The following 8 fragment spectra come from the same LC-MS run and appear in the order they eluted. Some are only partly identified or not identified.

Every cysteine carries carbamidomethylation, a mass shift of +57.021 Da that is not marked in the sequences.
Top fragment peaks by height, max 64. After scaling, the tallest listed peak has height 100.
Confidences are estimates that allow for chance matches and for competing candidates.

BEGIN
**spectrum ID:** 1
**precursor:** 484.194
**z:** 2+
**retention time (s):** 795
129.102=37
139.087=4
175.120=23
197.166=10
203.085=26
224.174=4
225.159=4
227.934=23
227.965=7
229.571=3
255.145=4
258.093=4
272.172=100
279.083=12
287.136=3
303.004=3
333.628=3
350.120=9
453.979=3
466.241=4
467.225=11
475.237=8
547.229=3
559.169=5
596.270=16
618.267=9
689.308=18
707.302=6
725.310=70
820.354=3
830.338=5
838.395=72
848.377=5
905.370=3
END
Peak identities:
y1: 175.120
y2-NH3: 255.145
y2: 272.172
b2: 279.083
b3: 350.120
y4: 547.229
y5: 618.267
y6: 689.308
y7: 820.354
Assignment: M[Oxidation]MAACDPR - very likely, 90% / MM[Oxidation]AACDPR - long shot, 10%

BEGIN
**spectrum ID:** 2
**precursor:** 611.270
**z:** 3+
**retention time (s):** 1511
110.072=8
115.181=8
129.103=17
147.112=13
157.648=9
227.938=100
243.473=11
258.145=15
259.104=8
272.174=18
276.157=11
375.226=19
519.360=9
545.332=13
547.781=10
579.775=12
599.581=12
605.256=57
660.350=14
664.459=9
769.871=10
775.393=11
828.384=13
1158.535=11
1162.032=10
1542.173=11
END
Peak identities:
imm(H): 110.072
y1-H2O: 129.103
y1: 147.112
y2-H2O: 258.145
a3: 259.104
y2: 276.157
y3: 375.226
y5: 545.332
y10-CH4SO²⁺: 547.781
y10²⁺: 579.775
precursor-H2O³⁺: 605.256
y6: 660.350
y7: 775.393
y10: 1158.535
Assignment: NDGNCIHM[Oxidation]VDN[Deamidated]GIVEK - very likely, 85% / another sequence or form - long shot, 15%

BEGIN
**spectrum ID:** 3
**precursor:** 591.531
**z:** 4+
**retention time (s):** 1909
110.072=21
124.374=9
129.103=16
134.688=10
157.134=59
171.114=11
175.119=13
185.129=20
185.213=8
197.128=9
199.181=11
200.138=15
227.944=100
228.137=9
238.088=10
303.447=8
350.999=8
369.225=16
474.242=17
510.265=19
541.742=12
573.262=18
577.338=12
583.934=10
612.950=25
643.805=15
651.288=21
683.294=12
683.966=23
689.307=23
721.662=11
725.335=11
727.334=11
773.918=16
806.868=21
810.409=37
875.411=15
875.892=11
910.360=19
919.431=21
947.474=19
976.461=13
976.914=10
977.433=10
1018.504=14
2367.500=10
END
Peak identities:
imm(H): 110.072
a2: 157.134
y1: 175.119
b2: 185.129
y8²⁺: 474.242
y4: 510.265
y14³⁺: 583.934
y15³⁺: 612.950
y11²⁺: 643.805
y17³⁺: 689.307
y12²⁺: 725.335
y13²⁺: 806.868
y7: 810.409
y14²⁺: 875.411
y8: 947.474
y9: 1018.504
Assignment: ALLN[Deamidated]NSHYYHMAHGKDFTSR - toss-up, 45% / ALLNN[Deamidated]SHYYHMAHGKDFTSR - toss-up, 40%

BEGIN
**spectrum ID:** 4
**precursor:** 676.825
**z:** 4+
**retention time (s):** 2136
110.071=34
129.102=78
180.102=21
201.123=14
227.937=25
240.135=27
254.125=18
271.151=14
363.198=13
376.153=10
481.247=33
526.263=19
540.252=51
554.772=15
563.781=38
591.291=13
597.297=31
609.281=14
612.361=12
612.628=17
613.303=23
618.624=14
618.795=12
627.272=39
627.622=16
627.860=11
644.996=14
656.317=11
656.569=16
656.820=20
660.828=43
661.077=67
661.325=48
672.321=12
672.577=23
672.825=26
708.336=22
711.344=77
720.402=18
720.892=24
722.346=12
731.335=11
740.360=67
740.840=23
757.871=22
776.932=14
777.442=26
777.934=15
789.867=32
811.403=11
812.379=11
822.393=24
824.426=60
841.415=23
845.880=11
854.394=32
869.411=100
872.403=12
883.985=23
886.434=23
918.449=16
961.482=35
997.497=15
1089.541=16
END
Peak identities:
imm(H): 110.071
internal SL: 201.123
b2-NH3: 254.125
b2: 271.151
y3: 363.198
y8²⁺: 481.247
y4: 526.263
b5: 540.252
b10-H2O²⁺: 554.772
b10²⁺: 563.781
y5: 597.297
b6-H2O: 609.281
y16³⁺: 612.628
b11²⁺: 613.303
y11²⁺: 618.795
b17³⁺: 627.622
precursor-CH4SO⁴⁺: 660.828
precursor-CH4SO⁴⁺ M+1: 661.077
precursor-CH4SO⁴⁺ M+2: 661.325
precursor-H2O⁴⁺: 672.321
precursor-NH3⁴⁺: 672.577
precursor-NH3⁴⁺ M+1: 672.825
y6: 711.344
y19³⁺: 722.346
y13-H2O²⁺: 731.335
b7: 740.360
y14-CH4SO²⁺: 757.871
y14²⁺: 789.867
y15-CH4SO²⁺: 822.393
y7: 824.426
a8: 841.415
y15-NH3²⁺: 845.880
y15²⁺: 854.394
b8: 869.411
b16²⁺: 872.403
y16-CH4SO²⁺: 886.434
y16²⁺: 918.449
y8: 961.482
b9: 997.497
y10: 1089.541
Assignment: NRPGN[Deamidated]SLEKEVENM[Oxidation]GAHLNAYSTR - very likely, 95%

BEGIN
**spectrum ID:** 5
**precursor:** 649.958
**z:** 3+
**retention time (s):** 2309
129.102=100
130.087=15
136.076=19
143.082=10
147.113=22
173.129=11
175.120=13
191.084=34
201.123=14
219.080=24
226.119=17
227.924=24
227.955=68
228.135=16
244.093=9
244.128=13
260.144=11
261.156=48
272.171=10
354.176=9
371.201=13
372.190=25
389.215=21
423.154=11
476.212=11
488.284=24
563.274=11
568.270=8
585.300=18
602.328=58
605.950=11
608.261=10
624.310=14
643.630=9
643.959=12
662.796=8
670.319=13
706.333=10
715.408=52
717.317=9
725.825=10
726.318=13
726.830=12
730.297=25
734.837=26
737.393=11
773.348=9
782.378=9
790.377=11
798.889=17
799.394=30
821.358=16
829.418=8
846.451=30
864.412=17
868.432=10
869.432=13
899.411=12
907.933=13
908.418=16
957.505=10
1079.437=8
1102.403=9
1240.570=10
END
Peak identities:
y1-H2O: 129.102
y1-NH3: 130.087
y1: 147.113
a2: 191.084
b2: 219.080
y2-NH3: 244.128
y2: 261.156
y3-H2O: 371.201
y3-NH3: 372.190
y3: 389.215
b7²⁺: 423.154
y4: 488.284
y5-NH3: 585.300
y5: 602.328
precursor-H2O³⁺: 643.959
y6: 715.408
y12-H2O²⁺: 726.830
b6: 730.297
y7-NH3: 829.418
y7: 846.451
b9: 1102.403
Assignment: MSMKEVDEQMLNVQNK, carrying an aluminium ion in place of three protons (+23.958 Da) at an undetermined site - very likely, 90%

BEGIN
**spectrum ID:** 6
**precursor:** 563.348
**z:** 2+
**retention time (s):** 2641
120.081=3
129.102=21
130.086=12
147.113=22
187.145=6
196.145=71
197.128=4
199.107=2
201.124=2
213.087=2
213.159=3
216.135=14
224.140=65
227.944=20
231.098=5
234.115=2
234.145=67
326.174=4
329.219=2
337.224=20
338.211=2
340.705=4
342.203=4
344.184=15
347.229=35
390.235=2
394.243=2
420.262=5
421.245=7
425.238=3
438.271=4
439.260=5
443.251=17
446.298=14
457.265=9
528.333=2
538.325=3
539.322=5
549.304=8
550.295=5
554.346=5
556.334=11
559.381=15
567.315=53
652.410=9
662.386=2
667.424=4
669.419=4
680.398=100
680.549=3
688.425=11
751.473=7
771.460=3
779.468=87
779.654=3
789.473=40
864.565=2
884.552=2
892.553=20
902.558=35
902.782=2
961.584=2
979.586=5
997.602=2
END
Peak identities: -
Assignment: no reliable match

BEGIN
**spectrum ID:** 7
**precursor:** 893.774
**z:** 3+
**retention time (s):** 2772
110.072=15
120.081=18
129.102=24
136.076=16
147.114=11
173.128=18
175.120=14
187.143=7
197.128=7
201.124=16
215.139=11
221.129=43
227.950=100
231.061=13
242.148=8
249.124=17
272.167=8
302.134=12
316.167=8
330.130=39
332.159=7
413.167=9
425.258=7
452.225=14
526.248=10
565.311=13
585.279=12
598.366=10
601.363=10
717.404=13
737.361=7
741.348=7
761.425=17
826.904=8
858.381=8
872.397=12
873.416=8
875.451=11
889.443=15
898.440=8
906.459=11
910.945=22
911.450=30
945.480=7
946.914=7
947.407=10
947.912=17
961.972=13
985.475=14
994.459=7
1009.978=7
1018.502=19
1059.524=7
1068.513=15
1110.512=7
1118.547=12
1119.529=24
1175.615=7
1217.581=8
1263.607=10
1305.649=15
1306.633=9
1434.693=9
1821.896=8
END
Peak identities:
imm(F): 120.081
y1-H2O: 129.102
y1: 147.114
b2: 231.061
a3: 302.134
internal PAF: 316.167
b3: 330.130
b5-H2O: 526.248
y5: 717.404
y14²⁺: 826.904
y7: 889.443
y16²⁺: 910.945
y16²⁺ M+1: 911.450
y18-NH3²⁺: 1009.978
y8: 1018.502
y19-NH3²⁺: 1059.524
y20²⁺: 1118.547
y9: 1119.529
y11: 1305.649
y12: 1434.693
Assignment: N[Deamidated]DVITVNTPAFAESVTEGDVRWEK isolated at M+1 - very likely, 90%

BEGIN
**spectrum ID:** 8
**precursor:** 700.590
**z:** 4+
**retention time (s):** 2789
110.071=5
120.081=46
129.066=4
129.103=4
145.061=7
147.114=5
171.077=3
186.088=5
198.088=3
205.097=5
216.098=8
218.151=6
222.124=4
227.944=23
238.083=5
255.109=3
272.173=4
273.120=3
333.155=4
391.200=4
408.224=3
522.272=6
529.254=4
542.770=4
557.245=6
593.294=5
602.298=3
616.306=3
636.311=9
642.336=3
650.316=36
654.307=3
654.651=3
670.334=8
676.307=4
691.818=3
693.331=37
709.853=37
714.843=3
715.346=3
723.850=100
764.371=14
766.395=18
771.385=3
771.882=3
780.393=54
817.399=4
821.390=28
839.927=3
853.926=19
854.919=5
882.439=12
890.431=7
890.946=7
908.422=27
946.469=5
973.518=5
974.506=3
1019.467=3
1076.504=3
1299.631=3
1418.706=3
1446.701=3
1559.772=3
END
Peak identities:
imm(H): 110.071
imm(F): 120.081
internal GA: 129.066
y1-H2O: 129.103
b2: 145.061
y1: 147.114
internal GQ: 186.088
b3-H2O: 198.088
internal FG: 205.097
b3: 216.098
y2: 218.151
internal GQS-H2O: 255.109
internal GQS: 273.120
internal FGQ: 333.155
y3-NH3: 391.200
y3: 408.224
y4: 522.272
a6: 529.254
b6: 557.245
b11²⁺: 593.294
y5: 636.311
a7: 642.336
b12²⁺: 650.316
b7: 670.334
y6-NH3: 676.307
y6: 693.331
b13-H2O²⁺: 714.843
b13-NH3²⁺: 715.346
b13²⁺: 723.850
y7: 764.371
b14-H2O²⁺: 771.385
b14-NH3²⁺: 771.882
b14²⁺: 780.393
b8: 817.399
y8: 821.390
b15²⁺: 853.926
b16²⁺: 882.439
y9: 908.422
b17²⁺: 946.469
y10-NH3: 1019.467
b12: 1299.631
a13: 1418.706
b13: 1446.701
b14: 1559.772
Assignment: SGAFGHLFRPDNFIFGQSGAGNNW[Trp->Kynurenin]AK - very likely, 90%

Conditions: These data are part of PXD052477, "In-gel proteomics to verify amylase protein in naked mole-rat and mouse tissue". Species listed for the study: Mus musculus and Heterocephalus glaber. Conditions of this sample: extract: in-gel tryptic digest. Digestion enzyme: trypsin. Fragmentation by HCD; spectra measured on Orbitrap Exploris 480.